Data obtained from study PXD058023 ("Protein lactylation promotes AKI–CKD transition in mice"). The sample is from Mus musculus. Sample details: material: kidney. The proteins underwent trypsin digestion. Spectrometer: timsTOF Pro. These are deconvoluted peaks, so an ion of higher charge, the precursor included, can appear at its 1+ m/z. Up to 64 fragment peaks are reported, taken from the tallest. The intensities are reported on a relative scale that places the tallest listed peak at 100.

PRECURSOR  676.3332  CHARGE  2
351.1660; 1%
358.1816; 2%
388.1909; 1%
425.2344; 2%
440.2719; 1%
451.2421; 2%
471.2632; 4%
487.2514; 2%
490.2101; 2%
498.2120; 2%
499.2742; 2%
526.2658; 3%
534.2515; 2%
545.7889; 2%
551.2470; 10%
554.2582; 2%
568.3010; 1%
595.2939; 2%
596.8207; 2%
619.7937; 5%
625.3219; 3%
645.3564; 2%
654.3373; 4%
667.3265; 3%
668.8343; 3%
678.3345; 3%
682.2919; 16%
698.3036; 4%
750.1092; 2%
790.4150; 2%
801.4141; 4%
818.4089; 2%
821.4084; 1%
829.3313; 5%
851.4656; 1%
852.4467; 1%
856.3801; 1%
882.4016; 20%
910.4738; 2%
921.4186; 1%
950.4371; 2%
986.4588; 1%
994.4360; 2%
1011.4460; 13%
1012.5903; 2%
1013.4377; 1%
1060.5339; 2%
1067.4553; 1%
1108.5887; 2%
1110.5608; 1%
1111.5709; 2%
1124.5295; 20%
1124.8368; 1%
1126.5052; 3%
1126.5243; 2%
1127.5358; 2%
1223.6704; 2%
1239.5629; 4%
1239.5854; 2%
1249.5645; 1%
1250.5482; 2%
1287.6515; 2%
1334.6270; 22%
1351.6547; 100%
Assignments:
mz,ion
551.25,y4+
682.29,y5+
882.40,y6+
1011.45,y7+
1124.53,y8+
619.79,y9++
801.41,b6+
487.25,y4-CH4SO+
818.41,y6-CH4SO+
1060.53,y8-CH4SO+
554.26,y8-NH3++
667.33,precursor-H2O++
1351.65,precursor+
Best candidate: LNLEK[+72.0211]MM[+15.9949]EQK (confidence 0.75); or anything else (confidence 0.25)
Measured neutral mass: 1350.652 Da